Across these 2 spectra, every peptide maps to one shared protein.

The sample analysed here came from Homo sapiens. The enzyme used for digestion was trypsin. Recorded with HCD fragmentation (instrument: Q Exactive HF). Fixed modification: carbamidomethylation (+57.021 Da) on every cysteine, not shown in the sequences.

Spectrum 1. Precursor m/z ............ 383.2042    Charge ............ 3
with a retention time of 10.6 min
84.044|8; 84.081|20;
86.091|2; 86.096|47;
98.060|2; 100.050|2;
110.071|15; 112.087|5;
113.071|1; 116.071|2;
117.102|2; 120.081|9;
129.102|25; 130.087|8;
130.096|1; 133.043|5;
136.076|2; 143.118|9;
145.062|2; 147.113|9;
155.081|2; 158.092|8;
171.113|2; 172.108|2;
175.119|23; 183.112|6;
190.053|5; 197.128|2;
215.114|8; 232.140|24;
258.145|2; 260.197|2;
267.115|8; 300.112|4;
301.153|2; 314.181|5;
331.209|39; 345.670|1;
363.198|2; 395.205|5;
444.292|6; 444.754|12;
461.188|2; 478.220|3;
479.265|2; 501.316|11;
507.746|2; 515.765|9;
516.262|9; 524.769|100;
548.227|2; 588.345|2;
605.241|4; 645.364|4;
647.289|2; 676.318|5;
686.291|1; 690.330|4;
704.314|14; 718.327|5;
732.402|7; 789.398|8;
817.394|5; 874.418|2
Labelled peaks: 86.10 Imm-L/I | 112.09 Imm-R-17 | 133.04 Imm-C(cam) | 143.12 GL-28 internal | 145.06 SG internal | 158.09 y1-17 | 171.11 GL internal | 175.12 y1 | 215.11 y2-17 | 232.14 y2 | 258.15 SGL internal | 314.18 y3-17 | 331.21 y3 | 444.29 y4 | 444.75 y9^2+ | 501.32 y5 | 515.77 y10-18^2+ | 516.26 y10-17^2+ | 524.77 y10^2+ | 588.35 y6 | 645.36 y7 | 647.29 b6 | 676.32 a7 | 704.31 b7 | 732.40 y8 | 789.40 a8 | 817.39 b8
Sequence: VCRSGSGLVGR, high

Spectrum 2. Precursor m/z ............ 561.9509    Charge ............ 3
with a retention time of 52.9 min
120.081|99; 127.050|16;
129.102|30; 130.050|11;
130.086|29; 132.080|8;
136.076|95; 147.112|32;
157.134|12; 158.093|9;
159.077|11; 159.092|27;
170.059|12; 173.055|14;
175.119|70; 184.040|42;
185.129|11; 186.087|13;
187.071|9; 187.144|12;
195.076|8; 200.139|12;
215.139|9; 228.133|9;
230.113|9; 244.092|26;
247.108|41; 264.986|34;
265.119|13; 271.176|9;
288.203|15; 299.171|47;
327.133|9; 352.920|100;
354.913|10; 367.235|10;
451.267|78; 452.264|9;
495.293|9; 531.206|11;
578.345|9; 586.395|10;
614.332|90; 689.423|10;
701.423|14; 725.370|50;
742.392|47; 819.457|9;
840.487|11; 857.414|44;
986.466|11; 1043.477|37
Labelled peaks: 136.08 Imm-Y | 157.13 a2 | 158.09 y1-17 | 159.08 GE-28 internal | 175.12 y1 | 185.13 b2 | 186.09 AN internal | 187.07 GE internal | 187.14 LT-28 internal | 200.14 NL-28 internal | 215.14 LT internal | 228.13 NL internal | 230.11 TQ internal | 244.09 DQ internal | 271.18 a3 | 288.20 y2 | 299.17 b3 | 327.13 YY internal | 451.27 y3 | 495.29 b5-18 | 614.33 y4 | 725.37 y5-17 | 742.39 y5 | 857.41 y6 | 986.47 y7 | 1043.48 y8
Sequence: LANLTQGEDQYYLR, high

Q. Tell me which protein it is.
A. Clusterin (CLU, P10909).

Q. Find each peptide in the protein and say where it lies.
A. VCRSGSGLVGR (128-138), LANLTQGEDQYYLR (372-385).

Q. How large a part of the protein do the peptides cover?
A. Of 449 residues, they cover 25 (6%).